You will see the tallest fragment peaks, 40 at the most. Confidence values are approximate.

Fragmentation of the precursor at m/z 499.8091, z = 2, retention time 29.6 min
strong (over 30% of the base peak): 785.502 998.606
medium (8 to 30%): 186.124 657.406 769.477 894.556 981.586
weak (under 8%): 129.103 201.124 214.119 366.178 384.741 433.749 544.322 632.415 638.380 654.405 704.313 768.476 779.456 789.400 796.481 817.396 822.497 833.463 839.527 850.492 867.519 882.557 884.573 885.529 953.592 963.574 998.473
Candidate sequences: {"NVKLRANAL": 0.99}
Mods: none
Backbone bonds with an ion: 6 of 8
Protein: Mitochondrial import receptor subunit TOM70 (TOMM70, O94826)
Location: 362-370
Protein's organism: Homo sapiens
Precursor neutral mass: 997.604 Da
Order not shown by the fragments: R5-N7
Fragment ions:
ion	m/z
a2	186.124
b2	214.119
y7-NH3²⁺	384.741
y5	544.322
y6	657.406
y7-NH3	768.476
b7-NH3	779.456
y7	785.502
b7	796.481
a8	839.527
b8-NH3	850.492
b8	867.519
y8	884.573
Another precursor seems to contribute: DLHKKPFL (2+, m/z 499.30): b3 366.178, y5 632.415, y6 769.477, y7 882.557

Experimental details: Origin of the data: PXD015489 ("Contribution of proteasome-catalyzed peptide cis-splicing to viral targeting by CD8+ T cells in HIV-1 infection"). The origin of the sample is Homo sapiens. Conditions of this sample: strain: C8166; material: T cell line cells; treatment: uninfected; extract: HLA class I-bound peptides (W6/32 immunoprecipitation). Sample preparation did not include digestion with a protease. These spectra were measured on Orbitrap Fusion Lumos.